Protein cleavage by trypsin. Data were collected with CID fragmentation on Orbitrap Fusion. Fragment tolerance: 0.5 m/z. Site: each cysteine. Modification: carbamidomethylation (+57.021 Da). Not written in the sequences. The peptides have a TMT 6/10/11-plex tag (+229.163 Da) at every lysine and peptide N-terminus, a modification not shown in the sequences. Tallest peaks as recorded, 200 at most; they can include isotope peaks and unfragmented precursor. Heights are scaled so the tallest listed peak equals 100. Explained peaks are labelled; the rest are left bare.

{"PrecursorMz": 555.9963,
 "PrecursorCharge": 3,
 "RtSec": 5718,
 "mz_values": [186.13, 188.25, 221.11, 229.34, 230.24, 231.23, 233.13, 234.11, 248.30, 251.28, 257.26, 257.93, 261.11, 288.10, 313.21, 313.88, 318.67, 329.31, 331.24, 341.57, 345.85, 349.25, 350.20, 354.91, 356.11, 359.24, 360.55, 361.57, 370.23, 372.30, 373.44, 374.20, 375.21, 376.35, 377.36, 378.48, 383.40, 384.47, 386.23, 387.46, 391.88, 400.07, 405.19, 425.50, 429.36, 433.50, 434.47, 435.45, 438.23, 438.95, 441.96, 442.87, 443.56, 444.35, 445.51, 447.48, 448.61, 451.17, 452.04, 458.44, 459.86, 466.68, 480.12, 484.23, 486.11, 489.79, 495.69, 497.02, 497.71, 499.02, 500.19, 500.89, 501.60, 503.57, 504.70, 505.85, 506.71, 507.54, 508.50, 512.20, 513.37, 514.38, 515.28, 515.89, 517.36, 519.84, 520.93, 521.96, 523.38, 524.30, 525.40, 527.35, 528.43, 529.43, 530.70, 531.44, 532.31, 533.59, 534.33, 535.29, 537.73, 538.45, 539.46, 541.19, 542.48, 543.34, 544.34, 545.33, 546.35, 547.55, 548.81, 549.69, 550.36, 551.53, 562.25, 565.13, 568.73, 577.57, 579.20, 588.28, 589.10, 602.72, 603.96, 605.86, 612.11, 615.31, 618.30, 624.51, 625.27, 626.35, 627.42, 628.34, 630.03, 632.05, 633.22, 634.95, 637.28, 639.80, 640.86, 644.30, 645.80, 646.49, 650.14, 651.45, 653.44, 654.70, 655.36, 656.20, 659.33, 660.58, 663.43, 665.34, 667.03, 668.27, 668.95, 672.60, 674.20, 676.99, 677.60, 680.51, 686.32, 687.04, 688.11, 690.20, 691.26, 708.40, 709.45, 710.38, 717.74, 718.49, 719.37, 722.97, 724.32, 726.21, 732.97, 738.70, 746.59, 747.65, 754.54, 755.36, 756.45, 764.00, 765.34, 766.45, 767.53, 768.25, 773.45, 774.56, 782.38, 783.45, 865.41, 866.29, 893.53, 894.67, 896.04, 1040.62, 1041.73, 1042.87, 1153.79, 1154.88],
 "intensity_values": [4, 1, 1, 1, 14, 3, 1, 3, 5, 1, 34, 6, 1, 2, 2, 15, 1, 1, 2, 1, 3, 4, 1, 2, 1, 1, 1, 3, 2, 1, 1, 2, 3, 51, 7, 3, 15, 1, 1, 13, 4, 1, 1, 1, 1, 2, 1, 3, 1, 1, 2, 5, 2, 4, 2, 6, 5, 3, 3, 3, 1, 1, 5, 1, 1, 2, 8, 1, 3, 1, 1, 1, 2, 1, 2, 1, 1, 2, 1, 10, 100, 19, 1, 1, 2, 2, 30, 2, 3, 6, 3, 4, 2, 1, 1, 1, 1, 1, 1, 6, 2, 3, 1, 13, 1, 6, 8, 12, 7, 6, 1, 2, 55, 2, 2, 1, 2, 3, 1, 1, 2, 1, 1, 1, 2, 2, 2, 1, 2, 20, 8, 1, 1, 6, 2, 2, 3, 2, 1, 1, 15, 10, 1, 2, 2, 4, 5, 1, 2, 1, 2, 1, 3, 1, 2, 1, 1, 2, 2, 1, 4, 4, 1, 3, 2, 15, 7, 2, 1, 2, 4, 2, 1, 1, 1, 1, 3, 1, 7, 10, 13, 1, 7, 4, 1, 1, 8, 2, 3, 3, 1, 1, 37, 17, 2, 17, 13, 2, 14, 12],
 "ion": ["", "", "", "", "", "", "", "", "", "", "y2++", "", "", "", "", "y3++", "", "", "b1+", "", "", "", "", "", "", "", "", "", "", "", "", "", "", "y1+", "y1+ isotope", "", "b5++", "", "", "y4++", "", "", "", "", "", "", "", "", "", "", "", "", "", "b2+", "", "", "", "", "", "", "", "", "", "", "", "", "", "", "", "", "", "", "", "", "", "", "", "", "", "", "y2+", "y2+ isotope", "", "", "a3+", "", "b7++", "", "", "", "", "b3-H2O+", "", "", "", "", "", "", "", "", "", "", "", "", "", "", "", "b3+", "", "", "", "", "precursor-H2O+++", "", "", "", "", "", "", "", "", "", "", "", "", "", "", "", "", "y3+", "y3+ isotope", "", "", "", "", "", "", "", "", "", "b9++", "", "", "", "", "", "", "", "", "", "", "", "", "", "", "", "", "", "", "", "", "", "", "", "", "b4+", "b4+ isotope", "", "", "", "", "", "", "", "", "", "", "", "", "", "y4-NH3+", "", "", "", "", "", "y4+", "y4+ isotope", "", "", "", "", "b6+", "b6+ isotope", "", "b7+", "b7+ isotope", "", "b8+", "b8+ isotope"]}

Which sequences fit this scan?
* TLTYGQFLHK (very high)

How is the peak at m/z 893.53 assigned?
Assignment for m/z 893.53: b6+, i.e. the first 6 residues (TLTYGQ), charge 1+.